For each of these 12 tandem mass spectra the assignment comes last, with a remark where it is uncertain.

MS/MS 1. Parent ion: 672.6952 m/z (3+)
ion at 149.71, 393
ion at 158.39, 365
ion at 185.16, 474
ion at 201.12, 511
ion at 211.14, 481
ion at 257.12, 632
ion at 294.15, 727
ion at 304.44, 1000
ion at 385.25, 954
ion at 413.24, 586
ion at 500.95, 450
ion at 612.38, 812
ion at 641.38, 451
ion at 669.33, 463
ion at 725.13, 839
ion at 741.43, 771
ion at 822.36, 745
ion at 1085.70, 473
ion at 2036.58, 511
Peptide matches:
- GAQVTDIVVLVVAADDGVM(+15.99)K (weak)
- GLIEIISNAAEYENIPIR as its M+1 isotope (very weak)
Peak labels under the best match: 257.12: b3, 294.15: y2, 822.36: y8

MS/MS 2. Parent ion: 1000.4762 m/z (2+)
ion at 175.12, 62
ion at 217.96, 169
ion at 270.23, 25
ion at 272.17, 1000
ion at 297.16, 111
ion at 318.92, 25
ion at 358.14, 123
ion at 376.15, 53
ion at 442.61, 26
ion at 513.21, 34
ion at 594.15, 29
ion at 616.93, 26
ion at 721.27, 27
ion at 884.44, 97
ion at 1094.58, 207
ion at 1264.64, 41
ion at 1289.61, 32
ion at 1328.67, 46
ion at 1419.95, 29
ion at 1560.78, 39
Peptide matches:
- EVM(+15.99)PAQSM(+15.99)PLPTELGDPR (strong)
Error: -0.6 ppm; Source protein: Protein AHNAK2 (AHNAK2, Q8IVF2); Residues: 386-403
Peak labels: 175.12: y1, 272.17: y2, 297.16: int(PAQ), 358.14: b3-H2O, 376.15: b3, 884.44: y8, 1094.58: y10

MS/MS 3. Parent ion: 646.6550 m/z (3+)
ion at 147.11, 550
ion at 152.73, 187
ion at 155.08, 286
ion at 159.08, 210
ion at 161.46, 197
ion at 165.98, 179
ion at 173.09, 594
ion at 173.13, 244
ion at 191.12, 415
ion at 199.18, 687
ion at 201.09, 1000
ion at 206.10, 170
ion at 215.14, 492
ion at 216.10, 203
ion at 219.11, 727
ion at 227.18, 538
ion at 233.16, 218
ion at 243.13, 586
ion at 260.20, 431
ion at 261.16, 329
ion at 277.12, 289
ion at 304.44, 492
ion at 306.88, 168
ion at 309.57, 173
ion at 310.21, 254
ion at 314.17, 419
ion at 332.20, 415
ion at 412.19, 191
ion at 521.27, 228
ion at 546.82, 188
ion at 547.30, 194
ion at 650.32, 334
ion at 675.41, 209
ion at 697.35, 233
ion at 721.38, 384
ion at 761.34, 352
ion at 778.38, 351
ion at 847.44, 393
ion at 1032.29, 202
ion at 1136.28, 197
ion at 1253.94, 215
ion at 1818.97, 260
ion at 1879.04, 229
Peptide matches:
- AELLEFLESQQENM(+15.99)IK (strong)
Error: -1.0 ppm; Source protein: DnaJ homolog subfamily C member 13 (DNAJC13, O75165); Residues: 1650-1665
Peak labels: 147.11: y1, 173.09: a2, 201.09: b2, 260.20: y2, 314.17: b3, 521.27: y4, 650.32: y5, 778.38: y6

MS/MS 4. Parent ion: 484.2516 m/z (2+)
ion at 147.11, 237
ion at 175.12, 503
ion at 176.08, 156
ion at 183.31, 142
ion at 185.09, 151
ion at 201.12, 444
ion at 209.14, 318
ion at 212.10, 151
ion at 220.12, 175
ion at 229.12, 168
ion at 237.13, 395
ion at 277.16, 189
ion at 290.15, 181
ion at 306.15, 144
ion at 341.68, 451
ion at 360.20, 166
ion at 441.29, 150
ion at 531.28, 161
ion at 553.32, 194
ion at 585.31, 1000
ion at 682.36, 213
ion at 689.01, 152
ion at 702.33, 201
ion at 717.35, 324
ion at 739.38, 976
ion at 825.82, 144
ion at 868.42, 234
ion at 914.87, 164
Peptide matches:
- VEGPPQANR (very strong)
Error: +0.4 ppm; Source protein: PC-esterase domain-containing protein 1B (PCED1B, Q96HM7); Residues: 275-283
Peak labels: 175.12: y1, 201.12: a2, 229.12: b2, 341.68: y6(2+), 360.20: y3, 585.31: y5, 682.36: y6, 739.38: y7, 868.42: y8

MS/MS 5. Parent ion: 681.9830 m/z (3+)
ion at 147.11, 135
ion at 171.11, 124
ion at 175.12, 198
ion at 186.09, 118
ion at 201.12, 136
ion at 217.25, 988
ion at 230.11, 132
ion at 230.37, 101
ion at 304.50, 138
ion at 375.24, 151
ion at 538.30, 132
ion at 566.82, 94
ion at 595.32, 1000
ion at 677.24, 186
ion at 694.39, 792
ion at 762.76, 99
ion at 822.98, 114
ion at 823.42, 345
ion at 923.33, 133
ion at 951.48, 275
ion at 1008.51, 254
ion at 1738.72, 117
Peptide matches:
- VADEM(+15.99)DVM(+15.99)LGQEVGYSIR (very strong)
Error: -0.8 ppm; Source protein: ATP-dependent RNA helicase DHX15 (DHX15, O43143); Residues: 205-222
Peak labels: 171.11: b2, 175.12: y1, 186.09: int(GQ), 201.12: int(SI), 375.24: y3, 538.30: y4, 595.32: y5, 677.24: b6, 694.39: y6, 823.42: y7, 923.33: b8, 951.48: y8, 1008.51: y9, 1738.72: b16-H2O

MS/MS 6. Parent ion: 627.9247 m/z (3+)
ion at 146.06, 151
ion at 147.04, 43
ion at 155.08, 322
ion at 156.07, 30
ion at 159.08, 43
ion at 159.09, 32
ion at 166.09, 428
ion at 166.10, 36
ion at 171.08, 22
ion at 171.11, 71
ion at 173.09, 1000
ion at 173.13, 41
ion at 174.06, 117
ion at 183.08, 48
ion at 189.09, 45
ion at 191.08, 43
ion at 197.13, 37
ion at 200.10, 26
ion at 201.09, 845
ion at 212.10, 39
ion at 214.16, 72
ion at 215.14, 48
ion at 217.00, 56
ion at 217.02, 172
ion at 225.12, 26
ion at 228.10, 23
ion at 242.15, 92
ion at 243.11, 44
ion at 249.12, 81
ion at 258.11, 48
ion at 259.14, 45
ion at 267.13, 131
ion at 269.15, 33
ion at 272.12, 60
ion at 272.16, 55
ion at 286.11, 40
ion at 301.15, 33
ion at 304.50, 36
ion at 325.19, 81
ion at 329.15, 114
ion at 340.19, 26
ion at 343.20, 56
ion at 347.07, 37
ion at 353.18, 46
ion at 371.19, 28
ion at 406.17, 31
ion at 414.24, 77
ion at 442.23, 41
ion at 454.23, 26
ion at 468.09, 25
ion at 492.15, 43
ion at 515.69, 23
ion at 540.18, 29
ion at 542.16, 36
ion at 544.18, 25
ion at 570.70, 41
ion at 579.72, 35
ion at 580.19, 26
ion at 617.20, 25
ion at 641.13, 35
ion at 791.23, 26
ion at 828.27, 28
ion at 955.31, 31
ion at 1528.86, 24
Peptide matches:
- MSDQDHSMDEM(+15.99)TAVVK(+42.01) (weak)
- (+42.01)-MSDQDHSMDEM(+15.99)TAVVK (very weak)
- (+42.01)-MSDQDHSM(+15.99)DEMTAVVK (very weak)
Peak labels under the best match: 171.11: y1-H2O, 191.08: a2, 580.19: b10-NH3(2+)

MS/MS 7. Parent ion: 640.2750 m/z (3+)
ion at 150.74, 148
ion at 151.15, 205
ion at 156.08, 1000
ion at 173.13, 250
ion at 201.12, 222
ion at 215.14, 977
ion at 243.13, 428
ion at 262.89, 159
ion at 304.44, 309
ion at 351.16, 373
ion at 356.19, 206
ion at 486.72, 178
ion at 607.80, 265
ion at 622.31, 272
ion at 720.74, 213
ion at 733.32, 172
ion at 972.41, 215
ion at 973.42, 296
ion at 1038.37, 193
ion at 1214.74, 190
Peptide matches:
- EIYEM(+15.99)ESLQWENM(+15.99)GK (weak)
Peak labels: 215.14: a2, 243.13: b2, 351.16: y3

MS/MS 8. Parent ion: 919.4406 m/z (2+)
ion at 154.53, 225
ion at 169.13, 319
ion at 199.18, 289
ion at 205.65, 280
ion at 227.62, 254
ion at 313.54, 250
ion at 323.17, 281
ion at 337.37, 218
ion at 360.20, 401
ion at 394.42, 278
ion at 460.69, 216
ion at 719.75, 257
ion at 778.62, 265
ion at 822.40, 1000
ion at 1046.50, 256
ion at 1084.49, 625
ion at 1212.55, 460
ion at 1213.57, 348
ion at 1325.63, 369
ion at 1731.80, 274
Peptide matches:
- DSGGPVLQFDYEAVANR (strong)
Error: +1.3 ppm; Source protein: Ribosomal RNA processing protein 1 homolog A (RRP1, P56182); Residues: 290-306
Peak labels: 360.20: y3, 822.40: y7, 1084.49: y9, 1212.55: y10, 1325.63: y11

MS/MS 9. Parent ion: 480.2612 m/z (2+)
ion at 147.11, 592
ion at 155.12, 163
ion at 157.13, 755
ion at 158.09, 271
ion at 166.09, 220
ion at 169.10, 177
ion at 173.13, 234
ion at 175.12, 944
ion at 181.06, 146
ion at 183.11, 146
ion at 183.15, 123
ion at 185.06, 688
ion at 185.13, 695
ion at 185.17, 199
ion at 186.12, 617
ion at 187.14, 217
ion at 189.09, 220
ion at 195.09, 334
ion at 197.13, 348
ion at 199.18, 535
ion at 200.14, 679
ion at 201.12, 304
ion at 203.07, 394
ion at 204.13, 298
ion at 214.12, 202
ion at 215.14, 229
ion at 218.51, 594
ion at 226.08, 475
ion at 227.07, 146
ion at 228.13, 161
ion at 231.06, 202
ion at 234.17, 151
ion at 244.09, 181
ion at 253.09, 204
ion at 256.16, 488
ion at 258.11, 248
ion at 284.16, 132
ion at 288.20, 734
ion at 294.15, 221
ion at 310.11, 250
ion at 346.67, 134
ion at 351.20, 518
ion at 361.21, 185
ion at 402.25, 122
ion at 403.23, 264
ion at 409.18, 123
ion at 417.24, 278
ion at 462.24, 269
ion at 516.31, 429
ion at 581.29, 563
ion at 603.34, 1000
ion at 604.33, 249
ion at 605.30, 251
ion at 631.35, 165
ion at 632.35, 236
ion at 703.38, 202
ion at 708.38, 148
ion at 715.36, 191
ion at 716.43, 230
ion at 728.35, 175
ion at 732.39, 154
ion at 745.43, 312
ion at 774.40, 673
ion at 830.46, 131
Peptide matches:
- ENLSVEIR (very strong)
Error: -0.5 ppm; Source protein: Centromere protein F (CENPF, P49454); Residues: 673-680
Peak labels: 158.09: y1-NH3, 175.12: y1, 226.08: b2-H2O, 227.07: b2-NH3, 244.09: b2, 288.20: y2, 417.24: y3, 516.31: y4, 603.34: y5, 716.43: y6, 830.46: y7

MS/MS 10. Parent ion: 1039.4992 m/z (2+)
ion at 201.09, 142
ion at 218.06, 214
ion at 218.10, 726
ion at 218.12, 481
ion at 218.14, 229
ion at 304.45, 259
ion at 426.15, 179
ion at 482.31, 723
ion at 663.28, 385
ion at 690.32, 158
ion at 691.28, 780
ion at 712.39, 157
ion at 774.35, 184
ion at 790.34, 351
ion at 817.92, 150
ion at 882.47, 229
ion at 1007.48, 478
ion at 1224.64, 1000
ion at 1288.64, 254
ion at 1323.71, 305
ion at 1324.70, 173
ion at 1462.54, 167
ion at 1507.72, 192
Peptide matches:
- (-17.03)-QNAEQHVTQLM(+15.99)STEPLPR (strong)
Error: -2.9 ppm; Source protein: Inner centromere protein (INCENP, Q9NQS7); Residues: 177-194
Peak labels: 426.15: b4, 482.31: y4, 663.28: a6, 691.28: b6, 712.39: y6, 790.34: b7, 817.92: y14-H2O(2+), 882.47: y8-CH4SO, 1288.64: y11, 1323.71: y12-CH4SO, 1507.72: y13-NH3

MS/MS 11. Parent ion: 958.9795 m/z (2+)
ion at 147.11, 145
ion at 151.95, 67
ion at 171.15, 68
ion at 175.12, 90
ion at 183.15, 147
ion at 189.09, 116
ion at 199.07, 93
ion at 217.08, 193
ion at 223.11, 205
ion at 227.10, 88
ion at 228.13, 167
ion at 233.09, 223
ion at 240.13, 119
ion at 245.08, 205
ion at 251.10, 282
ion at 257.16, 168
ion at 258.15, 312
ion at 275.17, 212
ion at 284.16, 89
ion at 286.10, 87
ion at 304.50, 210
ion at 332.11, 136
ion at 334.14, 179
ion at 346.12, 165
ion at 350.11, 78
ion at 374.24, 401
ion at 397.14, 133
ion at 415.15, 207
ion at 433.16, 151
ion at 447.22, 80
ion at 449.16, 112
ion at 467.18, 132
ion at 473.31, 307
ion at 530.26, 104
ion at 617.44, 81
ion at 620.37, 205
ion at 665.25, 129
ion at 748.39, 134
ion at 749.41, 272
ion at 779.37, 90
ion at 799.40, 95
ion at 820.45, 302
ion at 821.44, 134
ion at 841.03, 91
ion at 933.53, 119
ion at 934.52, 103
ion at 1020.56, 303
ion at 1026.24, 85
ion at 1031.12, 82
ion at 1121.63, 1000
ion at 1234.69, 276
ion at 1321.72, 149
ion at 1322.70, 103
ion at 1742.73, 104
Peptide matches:
- YSTDESITSLAEFVVQK (very strong)
Error: +1.5 ppm; Source protein: DnaJ homolog subfamily C member 13 (DNAJC13, O75165); Residues: 226-242
Peak labels: 147.11: y1, 189.09: int(ST), 199.07: int(TD-H2O), 217.08: int(TD), 223.11: a2, 228.13: int(VQ), 233.09: b2-H2O, 245.08: int(DE), 251.10: b2, 257.16: y2-H2O, 258.15: y2-NH3, 275.17: y2, 332.11: int(DES), 334.14: b3-H2O, 346.12: int(TDE), 374.24: y3, 433.16: int(STDE), 447.22: int(AEFV), 449.16: b4-H2O, 467.18: b4, 473.31: y4, 620.37: y5, 665.25: b6-H2O, 749.41: y6, 820.45: y7, 933.53: y8, 1020.56: y9, 1121.63: y10, 1234.69: y11, 1321.72: y12

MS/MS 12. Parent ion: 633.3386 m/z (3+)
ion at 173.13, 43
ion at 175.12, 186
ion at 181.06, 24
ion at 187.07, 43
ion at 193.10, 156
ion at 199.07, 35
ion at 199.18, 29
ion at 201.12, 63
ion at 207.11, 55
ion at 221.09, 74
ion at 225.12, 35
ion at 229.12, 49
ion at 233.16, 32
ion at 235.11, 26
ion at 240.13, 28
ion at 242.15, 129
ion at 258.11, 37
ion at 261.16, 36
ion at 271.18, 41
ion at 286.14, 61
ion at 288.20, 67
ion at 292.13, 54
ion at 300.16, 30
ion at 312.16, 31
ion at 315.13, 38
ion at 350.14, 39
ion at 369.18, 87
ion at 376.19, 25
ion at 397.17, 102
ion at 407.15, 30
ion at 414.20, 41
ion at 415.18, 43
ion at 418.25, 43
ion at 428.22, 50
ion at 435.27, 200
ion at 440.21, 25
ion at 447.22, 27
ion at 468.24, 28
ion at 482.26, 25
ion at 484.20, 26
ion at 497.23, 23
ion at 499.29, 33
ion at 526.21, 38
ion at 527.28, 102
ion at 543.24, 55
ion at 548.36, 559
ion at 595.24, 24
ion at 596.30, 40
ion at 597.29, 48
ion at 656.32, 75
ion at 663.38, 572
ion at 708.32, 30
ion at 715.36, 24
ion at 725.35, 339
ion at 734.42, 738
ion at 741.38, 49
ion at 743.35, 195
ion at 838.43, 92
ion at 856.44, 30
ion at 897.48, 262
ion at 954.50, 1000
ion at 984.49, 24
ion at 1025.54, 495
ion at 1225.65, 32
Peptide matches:
- DAAGVEFRTLMKAYGIR (strong)
Error: +3.1 ppm; Source protein: P2X purinoceptor 5 (P2RX5, Q93086); Residues: 303-319
Peak labels: 175.12: y1, 187.07: b2, 258.11: b3, 271.18: y2-NH3, 288.20: y2, 315.13: b4, 414.20: b5, 543.24: b6, 596.30: b11(2+)

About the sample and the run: The sample analysed here came from Homo sapiens. Protease used: trypsin. The measurements were made on Q Exactive HF. Note that fragments of known charge are reported as if singly charged.